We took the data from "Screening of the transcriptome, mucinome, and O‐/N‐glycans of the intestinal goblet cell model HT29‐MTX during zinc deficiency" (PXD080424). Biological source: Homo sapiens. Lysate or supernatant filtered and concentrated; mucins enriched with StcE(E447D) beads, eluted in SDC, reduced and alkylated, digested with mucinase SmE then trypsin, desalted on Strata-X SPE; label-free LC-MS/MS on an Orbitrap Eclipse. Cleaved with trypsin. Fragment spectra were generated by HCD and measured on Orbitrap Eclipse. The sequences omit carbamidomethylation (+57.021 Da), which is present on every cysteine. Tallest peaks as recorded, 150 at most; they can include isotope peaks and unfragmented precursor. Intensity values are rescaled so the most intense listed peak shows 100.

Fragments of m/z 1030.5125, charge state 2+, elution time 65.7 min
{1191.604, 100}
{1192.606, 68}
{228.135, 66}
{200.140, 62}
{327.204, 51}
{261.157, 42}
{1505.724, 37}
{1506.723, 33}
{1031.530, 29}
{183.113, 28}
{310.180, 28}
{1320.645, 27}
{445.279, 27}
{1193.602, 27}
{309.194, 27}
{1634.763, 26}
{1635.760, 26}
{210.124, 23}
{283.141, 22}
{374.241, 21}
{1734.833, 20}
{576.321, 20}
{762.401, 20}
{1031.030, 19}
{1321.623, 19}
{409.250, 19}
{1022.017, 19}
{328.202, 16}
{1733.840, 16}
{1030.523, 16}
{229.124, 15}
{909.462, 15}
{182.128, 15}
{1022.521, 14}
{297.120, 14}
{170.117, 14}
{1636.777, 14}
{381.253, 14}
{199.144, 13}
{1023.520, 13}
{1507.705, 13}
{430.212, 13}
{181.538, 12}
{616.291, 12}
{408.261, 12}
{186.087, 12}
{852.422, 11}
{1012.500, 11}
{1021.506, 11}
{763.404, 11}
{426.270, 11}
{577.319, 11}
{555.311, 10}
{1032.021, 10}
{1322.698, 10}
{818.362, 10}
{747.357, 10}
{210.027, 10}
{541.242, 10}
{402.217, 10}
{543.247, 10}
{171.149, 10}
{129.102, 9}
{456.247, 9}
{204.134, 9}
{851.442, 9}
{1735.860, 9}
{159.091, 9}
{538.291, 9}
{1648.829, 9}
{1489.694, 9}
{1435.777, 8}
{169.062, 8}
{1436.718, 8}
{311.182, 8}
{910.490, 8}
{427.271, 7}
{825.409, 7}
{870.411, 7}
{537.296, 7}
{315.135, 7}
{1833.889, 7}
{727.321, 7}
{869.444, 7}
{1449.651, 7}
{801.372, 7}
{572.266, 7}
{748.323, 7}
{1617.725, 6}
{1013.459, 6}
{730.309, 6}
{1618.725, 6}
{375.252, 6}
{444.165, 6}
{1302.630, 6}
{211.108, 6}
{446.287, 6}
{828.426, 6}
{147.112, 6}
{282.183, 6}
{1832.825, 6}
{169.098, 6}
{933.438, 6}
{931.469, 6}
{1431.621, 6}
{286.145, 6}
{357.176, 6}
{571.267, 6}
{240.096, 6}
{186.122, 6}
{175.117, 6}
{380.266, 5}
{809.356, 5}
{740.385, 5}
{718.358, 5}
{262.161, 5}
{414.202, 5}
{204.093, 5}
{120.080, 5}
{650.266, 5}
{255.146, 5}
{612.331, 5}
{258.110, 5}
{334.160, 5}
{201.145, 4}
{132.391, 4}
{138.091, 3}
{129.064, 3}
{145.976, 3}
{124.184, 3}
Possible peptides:
- QVVVEGQEPANFWMALGGK, 0.90
Mods: none | Mass error: -4.5 ppm | Backbone bonds with an ion: 15 of 18 | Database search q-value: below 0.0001 | Protein match: Villin-1 (VIL1, P09327) | Residues: 583-601 | Neutral mass: 2059.010 Da
Peak assignments:
- immonium F, 120.080
- y1-H2O, 129.102
- y1, 147.112
- immonium W, 159.091
- int PA, 169.098
- int VV-CO, 171.149
- int GQ, 186.087
- int VV, 199.144
- a2, 200.140
- a2 isotope, 201.145
- y2, 204.134
- b2-H2O, 210.124
- b2-NH3, 211.108
- b2, 228.135
- int QE, 258.110
- y3, 261.157
- y3 isotope, 262.161
- int PAN, 283.141
- b3-H2O, 309.194
- b3-NH3, 310.180
- b3-NH3 isotope, 311.182
- b3, 327.204
- y4, 374.241
- b4-H2O, 408.261
- b4-NH3, 409.250
- int VEGQ, 414.202
- b4, 426.270
- int PANF, 430.212
- y5, 445.279
- b5-NH3, 538.291
- b5, 555.311
- y6, 576.321
- y6 isotope, 577.319
- b6, 612.331
- int PANFW, 616.291
- b7, 740.385
- y7, 762.401
- y7 isotope, 763.404
- b8-NH3, 852.422
- b8, 869.444
- y8, 909.462
- precursor-H2O++, 1021.506
- precursor-NH3++, 1022.017
- precursor-NH3++ isotope, 1022.521
- precursor++, 1030.523
- precursor++ isotope, 1031.030
- precursor++ 2nd isotope, 1031.530
- y11, 1191.604
- y11 isotope, 1192.606
- y11 2nd isotope, 1193.602
- y12-H2O, 1302.630
- y12, 1320.645
- y14, 1505.724
- y14 isotope, 1506.723
- y15-NH3, 1617.725
- y15-NH3 isotope, 1618.725
- y15, 1634.763
- y15 isotope, 1635.760
- y15 2nd isotope, 1636.777
- y16, 1733.840
- y16 isotope, 1734.833